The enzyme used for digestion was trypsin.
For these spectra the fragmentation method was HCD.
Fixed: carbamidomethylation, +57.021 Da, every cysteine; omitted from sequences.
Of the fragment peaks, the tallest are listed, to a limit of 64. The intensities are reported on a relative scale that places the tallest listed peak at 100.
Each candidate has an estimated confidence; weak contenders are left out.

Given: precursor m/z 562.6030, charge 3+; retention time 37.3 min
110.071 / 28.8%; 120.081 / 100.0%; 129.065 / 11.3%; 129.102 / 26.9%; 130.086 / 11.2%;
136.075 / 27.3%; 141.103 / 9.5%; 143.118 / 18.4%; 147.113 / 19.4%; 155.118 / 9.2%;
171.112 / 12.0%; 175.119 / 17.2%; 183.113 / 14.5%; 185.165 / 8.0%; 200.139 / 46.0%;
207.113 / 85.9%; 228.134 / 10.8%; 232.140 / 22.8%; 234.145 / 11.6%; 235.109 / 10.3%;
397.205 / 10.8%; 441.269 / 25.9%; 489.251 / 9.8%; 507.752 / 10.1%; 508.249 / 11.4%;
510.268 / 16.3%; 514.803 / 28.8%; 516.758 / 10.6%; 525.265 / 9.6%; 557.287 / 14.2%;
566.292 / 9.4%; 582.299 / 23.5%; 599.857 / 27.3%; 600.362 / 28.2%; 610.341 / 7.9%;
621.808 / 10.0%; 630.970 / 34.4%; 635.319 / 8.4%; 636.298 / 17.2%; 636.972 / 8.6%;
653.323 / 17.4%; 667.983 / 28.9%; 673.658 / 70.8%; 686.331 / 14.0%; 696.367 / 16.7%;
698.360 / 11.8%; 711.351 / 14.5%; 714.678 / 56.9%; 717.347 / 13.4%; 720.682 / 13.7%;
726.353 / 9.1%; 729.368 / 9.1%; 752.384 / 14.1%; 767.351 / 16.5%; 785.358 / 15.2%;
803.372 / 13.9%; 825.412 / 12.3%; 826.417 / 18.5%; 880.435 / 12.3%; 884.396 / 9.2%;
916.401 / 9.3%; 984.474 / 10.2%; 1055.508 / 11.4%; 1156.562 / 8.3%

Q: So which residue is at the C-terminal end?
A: Lysine, written K.

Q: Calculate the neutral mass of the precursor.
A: 1684.787 Da, calculated as (m/z − 1.00728) × 3.

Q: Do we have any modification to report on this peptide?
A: None.

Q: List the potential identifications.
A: {"SFASHTATMVQQYSK": "confident"}

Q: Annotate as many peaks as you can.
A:
120.081 → immonium F
207.113 → a2
110.071 → immonium H
136.075 → immonium Y
129.102 → y1-18
147.113 → y1
653.323 → y5
636.298 → y5-17
785.358 → b8-18
752.384 → y6
803.372 → b8
717.347 → y13-18(2+)
234.145 → y2
1055.508 → y9
508.249 → y4-17
130.086 → y1-17
397.205 → y3
235.109 → b2
984.474 → y8
525.265 → y4
916.401 → b9-18
726.353 → y13(2+)
635.319 → y5-18
1156.562 → y10
Probably mixed in: ERAPQFQESVTSFR, charge 3, m/z 561.28; its peaks: y1 175.119, y4 510.268, b5 582.299, y6 696.367, b6 729.368, y7 825.412